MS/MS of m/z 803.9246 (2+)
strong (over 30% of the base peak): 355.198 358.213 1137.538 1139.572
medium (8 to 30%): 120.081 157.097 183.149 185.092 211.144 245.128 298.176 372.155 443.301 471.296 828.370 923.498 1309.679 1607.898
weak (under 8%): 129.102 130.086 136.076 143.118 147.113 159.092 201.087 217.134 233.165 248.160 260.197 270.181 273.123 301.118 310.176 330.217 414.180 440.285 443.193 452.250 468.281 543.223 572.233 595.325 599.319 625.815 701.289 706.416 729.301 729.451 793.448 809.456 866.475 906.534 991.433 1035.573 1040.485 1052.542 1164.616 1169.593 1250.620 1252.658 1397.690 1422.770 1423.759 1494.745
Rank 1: (+26.02)-SALGLSEGGPLFGFTK
Est. probability: 85%
Theoretical neutral mass: 1605.8403 Da
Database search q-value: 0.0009
Precursor neutral mass: 1605.835 Da
Residues the ladder does not order: S1-A2, P10-L11, G13-F14
Peak assignments:
147.11  y1
248.16  y2
452.25  y4
599.32  y5
809.46  y7
866.48  y8
923.50  y9
1052.54  y10
1139.57  y11
1252.66  y12
1309.68  y13
1422.77  y14
185.09  b2
298.18  b3
355.20  b4
468.28  b5
129.10  y1-H2O
130.09  y1-NH3
157.10  a2
270.18  a3
440.29  a5
358.21  int(PLF)
120.08  imm(F)

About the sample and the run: Origin (species): Nicotiana benthamiana. Recorded for this sample: material: leaf nuclear fractions and isolated Cajal bodies; extract: fluorescence-activated sorted nuclei and particles, crosslink reversed; method: label-free, Orbitrap Exploris 480, top20 HCD; pooled peak list. Enzyme: trypsin. Fragments with a clear isotope pattern were recalculated as singly charged ions.